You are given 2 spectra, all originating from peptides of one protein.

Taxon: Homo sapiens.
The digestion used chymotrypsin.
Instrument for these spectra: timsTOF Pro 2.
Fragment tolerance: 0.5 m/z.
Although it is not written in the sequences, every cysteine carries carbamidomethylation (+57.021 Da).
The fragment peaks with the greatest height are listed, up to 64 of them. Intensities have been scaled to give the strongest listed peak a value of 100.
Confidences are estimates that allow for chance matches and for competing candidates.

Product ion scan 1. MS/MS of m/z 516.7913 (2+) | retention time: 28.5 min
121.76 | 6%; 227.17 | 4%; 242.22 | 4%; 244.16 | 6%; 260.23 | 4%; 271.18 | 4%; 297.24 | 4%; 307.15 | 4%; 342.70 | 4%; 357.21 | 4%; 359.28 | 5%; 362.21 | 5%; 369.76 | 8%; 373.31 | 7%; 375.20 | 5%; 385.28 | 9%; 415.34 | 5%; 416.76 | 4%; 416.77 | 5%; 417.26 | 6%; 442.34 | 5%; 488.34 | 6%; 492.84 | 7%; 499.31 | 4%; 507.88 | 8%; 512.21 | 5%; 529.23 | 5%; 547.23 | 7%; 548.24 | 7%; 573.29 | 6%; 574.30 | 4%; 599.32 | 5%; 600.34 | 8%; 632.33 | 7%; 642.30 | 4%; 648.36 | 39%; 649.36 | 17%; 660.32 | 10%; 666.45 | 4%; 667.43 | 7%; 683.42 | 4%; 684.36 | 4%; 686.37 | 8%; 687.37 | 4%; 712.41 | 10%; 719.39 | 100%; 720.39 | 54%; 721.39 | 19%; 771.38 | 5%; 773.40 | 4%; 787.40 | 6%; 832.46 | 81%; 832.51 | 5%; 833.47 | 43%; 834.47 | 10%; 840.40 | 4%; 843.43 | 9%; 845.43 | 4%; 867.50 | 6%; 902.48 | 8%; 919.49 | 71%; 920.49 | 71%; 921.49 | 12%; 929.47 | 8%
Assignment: ISIACDLIK
Estimated confidence: 99%
Lower-ranked matches: none close
Assigned peaks: 260.23 is y2, 373.31 is y3, 488.34 is y4, 648.36 is y5, 719.39 is y6, 832.46 is y7, 416.77 is y7 2+, 919.49 is y8, 385.28 is b4, 660.32 is b6, 773.40 is b7, 242.22 is y2-H2O, 902.48 is y8-NH3, 642.30 is b6-H2O, 632.33 is a6, 649.36 is y5 13C, 720.39 is y6 13C

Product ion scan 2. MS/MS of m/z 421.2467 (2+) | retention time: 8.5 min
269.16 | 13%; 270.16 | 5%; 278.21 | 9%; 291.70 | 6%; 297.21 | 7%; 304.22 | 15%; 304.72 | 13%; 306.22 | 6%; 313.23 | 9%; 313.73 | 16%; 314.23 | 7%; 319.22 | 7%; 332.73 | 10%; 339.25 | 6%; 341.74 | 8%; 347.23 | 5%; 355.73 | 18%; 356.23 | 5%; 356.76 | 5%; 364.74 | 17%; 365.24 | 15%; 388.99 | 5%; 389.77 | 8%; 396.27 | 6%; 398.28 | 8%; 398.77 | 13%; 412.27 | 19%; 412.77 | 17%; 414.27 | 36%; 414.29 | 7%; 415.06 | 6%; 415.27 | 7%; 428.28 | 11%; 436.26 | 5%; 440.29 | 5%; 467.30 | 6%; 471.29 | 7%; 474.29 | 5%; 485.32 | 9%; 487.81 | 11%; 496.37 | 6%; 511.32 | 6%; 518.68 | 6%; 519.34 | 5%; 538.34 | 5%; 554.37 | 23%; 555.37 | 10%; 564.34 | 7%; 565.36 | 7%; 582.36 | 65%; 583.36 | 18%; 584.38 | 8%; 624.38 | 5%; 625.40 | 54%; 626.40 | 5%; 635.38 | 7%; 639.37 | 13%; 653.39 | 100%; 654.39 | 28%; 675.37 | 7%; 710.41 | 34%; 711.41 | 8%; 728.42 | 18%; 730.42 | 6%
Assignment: ERKPAAGL
Estimated confidence: 99%
Lower-ranked matches: none close
Assigned peaks: 428.28 is y5, 414.27 is b3, 511.32 is b4, 582.36 is b5, 653.39 is b6, 710.41 is b7, 269.16 is b2-NH3, 396.27 is b3-H2O, 564.34 is b5-H2O, 565.36 is b5-NH3, 635.38 is b6-H2O, 554.37 is a5, 412.27 is parent-H2O 2+, 583.36 is b5 13C, 654.39 is b6 13C, 711.41 is b7 13C

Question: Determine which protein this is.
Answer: Reticulon-4 (RTN4, Q9NQC3).

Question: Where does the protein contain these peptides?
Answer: ERKPAAGL (56-63), ISIACDLIK (695-703).

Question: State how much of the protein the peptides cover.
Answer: 17 of 1192 residues; coverage 1%.